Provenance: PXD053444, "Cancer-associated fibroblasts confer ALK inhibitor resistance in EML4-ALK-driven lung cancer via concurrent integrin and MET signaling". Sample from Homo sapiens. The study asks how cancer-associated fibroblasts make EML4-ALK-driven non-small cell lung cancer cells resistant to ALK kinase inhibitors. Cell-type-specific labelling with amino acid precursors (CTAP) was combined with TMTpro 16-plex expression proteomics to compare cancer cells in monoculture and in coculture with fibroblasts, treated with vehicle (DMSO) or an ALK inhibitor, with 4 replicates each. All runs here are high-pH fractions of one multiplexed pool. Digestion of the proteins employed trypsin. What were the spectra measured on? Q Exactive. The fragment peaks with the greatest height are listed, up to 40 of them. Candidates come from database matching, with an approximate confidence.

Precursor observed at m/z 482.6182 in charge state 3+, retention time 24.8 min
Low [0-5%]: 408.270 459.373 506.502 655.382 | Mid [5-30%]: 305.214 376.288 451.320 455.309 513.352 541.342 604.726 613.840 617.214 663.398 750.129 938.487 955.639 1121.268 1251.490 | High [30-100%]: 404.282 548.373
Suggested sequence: [+304.2071]-VHNQDPK[+304.2071] [very high]
Mods: a TMTpro tag on the N-terminus and a TMTpro tag on K7
Elemental formula: C51[13C]14H106N14[15N]4O18
Calculated monoisotopic mass: 1444.8284 Da
Error: +3.0 ppm
Bond coverage: 6 of 6
Precursor neutral mass: 1444.833 Da
Order taken from the database: none
Interpreted peaks:
451.320: y1
548.373: y2
663.398: y3
404.282: b1
541.342: b2
655.382: b3
376.288: a1
513.352: a2
305.214: intact tag